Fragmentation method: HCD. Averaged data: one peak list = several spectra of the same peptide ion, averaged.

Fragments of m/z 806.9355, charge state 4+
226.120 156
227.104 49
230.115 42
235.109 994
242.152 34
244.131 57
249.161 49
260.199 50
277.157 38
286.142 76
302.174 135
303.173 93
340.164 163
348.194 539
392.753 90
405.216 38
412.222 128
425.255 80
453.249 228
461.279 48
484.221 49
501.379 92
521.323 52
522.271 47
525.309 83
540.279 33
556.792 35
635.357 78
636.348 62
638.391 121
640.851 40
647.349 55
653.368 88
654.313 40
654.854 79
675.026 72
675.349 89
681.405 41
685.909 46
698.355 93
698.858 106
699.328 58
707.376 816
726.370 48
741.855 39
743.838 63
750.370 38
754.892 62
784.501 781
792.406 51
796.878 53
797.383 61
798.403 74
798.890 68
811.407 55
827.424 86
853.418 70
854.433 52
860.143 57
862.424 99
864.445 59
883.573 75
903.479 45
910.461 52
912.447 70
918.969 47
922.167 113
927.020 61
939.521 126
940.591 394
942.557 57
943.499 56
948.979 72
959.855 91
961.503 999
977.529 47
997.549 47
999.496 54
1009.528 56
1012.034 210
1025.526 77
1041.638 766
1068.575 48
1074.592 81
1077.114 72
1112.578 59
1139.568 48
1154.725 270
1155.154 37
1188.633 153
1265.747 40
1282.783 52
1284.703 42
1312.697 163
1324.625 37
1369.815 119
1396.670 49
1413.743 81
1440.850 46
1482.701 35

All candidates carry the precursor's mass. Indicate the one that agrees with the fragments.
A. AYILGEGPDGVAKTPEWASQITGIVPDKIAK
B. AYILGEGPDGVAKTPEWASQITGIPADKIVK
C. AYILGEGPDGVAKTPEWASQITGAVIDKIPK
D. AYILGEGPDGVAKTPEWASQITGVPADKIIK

(D)
Matches among the b and y ions: 21 for A, 21 for B, 21 for C and 24 for D.

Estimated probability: 0.99
Ion assignments: 260.199 = y2, 501.379 = y4, 784.501 = y7, 392.753 = y7++, 883.573 = y8, 940.591 = y9, 1041.638 = y10, 521.323 = y10++, 1154.725 = y11, 1282.783 = y12, 1369.815 = y13, 1440.850 = y14, 927.020 = y17++, 1077.114 = y20++, 1155.154 = y22++, 860.143 = y25+++, 922.167 = y27+++, 959.855 = y28+++, 997.549 = y29+++, 235.109 = b2, 348.194 = b3, 461.279 = b4, 647.349 = b6, 636.348 = b13++, 1265.747 = y12-NH3, 227.104 = int(PE), 242.152 = int(QI), 244.131 = int(DK), 249.161 = int(YI-CO), 277.157 = int(YI), 412.222 = int(PADK), 484.221 = int(PEWA), 525.309 = int(PADKI), 638.391 = int(PADKII)